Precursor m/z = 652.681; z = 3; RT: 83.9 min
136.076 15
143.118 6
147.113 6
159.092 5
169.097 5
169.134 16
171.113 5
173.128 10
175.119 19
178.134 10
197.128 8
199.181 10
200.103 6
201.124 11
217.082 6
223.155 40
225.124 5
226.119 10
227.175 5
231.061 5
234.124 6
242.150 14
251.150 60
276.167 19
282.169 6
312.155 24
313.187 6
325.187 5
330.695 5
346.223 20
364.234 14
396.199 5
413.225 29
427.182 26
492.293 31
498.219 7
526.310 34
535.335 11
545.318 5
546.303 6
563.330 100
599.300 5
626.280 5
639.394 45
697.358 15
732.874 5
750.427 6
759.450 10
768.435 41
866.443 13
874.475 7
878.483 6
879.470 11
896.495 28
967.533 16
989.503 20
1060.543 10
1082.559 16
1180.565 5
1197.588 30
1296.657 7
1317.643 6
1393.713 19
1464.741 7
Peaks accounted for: int(AP) at 169.097; int(PV-CO) at 169.134; y1 at 175.119; int(PV) at 197.128; int(LL-CO) at 199.181; int(QA) at 200.103; a2 at 223.155; int(LL) at 227.175; int(DD) at 231.061; int(LQ) at 242.150; b2 at 251.150; y2 at 276.167; b5 2+ at 282.169; int(PVD) at 312.155; int(LQA) at 313.187; b6 2+ at 330.695; b3-H2O at 346.223; b3 at 364.234; y3-NH3 at 396.199; y3 at 413.225; int(PVDD) at 427.182; b4 at 492.293; int(PVDDA) at 498.219; y4 at 526.310; a5 at 535.335; b5-H2O at 545.318; b5-NH3 at 546.303; b5 at 563.330; y10 2+ at 599.300; int(PVDDAQ) at 626.280; y5 at 639.394; y12 2+ at 697.358; y13 2+ at 732.874; y6-H2O at 750.427; b7 at 759.450; y6 at 768.435; b8 at 874.475; y7-H2O at 878.483; y7-NH3 at 879.470; y7 at 896.495; y8 at 967.533; b9 at 989.503; b10 at 1060.543; y9 at 1082.559; y10-NH3 at 1180.565; y10 at 1197.588; y11 at 1296.657; b12 at 1317.643; y12 at 1393.713; y13 at 1464.741
Putative peptide: HLLQAPVDDAQELLHTR 99%
Bonds covered: 15 of 16
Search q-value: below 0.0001
Taxon: Dicentrarchus labrax
Observed mass: 1955.021 Da
Residues the ladder does not order: H1-L2

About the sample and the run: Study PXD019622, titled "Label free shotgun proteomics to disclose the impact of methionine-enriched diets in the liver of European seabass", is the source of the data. Material from Dicentrarchus labrax was analysed. Experimental condition: material: liver; time: 85 days of feeding. Protein cleavage by trypsin. What were the spectra measured on? Q Exactive.